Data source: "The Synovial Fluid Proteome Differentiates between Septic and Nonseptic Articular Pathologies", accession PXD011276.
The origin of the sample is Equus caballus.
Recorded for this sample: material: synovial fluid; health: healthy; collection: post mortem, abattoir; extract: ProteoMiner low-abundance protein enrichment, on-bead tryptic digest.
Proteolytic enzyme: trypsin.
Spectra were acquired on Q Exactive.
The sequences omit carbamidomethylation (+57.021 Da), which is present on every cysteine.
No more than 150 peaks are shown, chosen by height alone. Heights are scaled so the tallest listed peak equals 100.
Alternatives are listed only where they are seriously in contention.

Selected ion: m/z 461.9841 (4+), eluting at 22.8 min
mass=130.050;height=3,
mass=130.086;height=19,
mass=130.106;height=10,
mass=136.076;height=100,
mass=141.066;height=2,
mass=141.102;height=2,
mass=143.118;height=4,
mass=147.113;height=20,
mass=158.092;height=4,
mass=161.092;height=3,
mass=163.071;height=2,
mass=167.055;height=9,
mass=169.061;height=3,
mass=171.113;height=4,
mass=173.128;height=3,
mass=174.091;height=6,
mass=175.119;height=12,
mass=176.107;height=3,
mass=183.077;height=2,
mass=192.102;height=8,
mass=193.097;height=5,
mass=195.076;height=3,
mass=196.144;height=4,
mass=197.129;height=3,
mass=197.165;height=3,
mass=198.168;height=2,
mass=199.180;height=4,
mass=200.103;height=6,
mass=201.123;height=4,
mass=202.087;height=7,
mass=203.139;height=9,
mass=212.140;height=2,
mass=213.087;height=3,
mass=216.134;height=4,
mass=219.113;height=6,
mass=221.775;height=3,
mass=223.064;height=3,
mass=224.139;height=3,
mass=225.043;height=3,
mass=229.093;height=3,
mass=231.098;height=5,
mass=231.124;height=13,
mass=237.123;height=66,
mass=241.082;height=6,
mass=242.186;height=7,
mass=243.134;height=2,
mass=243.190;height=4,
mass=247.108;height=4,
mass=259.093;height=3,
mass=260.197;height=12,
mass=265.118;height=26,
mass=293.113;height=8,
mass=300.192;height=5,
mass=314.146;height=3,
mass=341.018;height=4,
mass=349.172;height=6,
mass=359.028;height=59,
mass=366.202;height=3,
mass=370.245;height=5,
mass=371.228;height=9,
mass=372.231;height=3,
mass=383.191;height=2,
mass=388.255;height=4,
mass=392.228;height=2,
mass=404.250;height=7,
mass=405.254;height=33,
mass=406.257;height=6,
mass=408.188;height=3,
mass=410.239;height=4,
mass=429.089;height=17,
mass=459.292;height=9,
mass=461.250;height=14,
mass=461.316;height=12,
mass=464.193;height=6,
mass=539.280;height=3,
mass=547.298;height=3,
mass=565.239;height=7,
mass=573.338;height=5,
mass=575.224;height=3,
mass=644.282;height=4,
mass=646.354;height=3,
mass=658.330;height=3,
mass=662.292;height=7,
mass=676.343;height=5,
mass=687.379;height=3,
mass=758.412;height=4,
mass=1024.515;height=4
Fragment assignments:
147.113  y1 +K
260.197  y2 +L
388.255  y3 +Q
459.292  y4 +A
573.338  y5 +N
687.379  y6 +N
758.412  y7 +A
1024.515  y9 +HE
265.118  b2 +TY
130.086  y1-NH3
242.186  y2-H2O
370.245  y3-H2O
371.228  y3-NH3
247.108  b2-H2O
237.123  a2
143.118  int(GL-CO)
171.113  int(GL)
200.103  int(AQ)
229.093  int(NN)
231.098  int(EE-CO)
241.082  int(EE-H2O)
259.093  int(EE)
293.113  int(YE)
314.146  int(NAQ)
136.076  immonium Y
372.231  y3-NH3 M+1
Rank 1: TYEEGLKHEANNAQLK (firm, 99%)
Modifications: none
Monoisotopic mass: 1843.9064 Da
Bond coverage: 9 of 15
Protein match: Stress-induced-phosphoprotein 1 (STIP1, F7E1X2)
Protein positions: 94-109
Measured neutral mass: 1843.907 Da
Order not shown by the fragments: T1-Y2, E3-K7, H8-E9